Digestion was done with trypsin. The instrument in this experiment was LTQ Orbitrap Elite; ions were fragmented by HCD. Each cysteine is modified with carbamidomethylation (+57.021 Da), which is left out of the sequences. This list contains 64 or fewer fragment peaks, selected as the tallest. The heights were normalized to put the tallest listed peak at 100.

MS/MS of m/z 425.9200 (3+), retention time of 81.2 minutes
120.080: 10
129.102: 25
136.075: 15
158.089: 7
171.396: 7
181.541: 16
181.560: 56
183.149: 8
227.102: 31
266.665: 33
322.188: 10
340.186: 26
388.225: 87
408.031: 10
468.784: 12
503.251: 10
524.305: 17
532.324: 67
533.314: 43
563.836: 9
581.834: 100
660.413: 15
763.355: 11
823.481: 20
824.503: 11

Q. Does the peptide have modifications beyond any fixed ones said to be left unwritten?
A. No modification to report.

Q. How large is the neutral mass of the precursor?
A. Applying (m/z − 1.00728) × 3 yields 1274.738 Da.

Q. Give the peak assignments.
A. 322.188 y2 +FR; 532.324 y4 +PI; 266.665 y4²⁺; 660.413 y5 +K; 823.481 y6 +Y; 468.784 y7²⁺ +L; 581.834 y9²⁺ +PE; 388.225 y9³⁺; 340.186 b3 +IPE; 524.305 y8-H2O²⁺; 183.149 a2; 227.102 int PE; 503.251 int PELY; 120.080 imm F; 136.075 imm Y

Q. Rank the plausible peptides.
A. {"IPELYKPIFR": "99%"}